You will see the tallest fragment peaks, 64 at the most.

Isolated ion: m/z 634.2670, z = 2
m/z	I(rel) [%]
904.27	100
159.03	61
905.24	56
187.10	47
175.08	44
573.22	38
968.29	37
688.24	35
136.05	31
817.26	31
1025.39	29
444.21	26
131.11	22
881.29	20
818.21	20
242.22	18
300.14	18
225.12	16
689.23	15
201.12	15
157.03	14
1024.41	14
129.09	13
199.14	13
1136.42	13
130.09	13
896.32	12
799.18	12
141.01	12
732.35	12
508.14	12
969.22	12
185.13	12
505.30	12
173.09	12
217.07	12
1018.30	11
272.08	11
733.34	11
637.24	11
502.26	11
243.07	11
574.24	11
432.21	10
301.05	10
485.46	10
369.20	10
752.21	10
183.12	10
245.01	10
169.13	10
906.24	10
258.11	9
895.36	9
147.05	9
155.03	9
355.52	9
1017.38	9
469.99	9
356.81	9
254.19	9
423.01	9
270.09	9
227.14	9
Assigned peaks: 175.08 y1 +R; 508.14 y3 +WM(ox); 637.24 y4 +E; 752.21 y5 +D; 881.29 y6 +E; 968.29 y7 +S; 187.10 b2 +DA; 300.14 b3 +L; 157.03 y1-H2O; 169.13 b2-H2O; 369.20 b4-H2O; 272.08 a3; 969.22 y7 M+1
ID: DALSEDEWM(ox)R (prob. 99%)
Formula: C52H78N14O21S | Theoretical neutral mass: 1266.5187 Da | Mass error: +0.6 ppm | Measured neutral mass: 1266.519 Da | Residues whose order the peaks leave open: D1-A2, W8-M9

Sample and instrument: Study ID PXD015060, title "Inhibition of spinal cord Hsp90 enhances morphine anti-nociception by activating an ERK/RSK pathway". Sample from Mus musculus. Experimental condition: material: spinal cord lysate; extract: SDS-PAGE gel slice, in-gel trypsin digest. Analysis was carried out on Orbitrap Fusion Lumos. Fragment masses are of low resolution, good to about 0.5 m/z.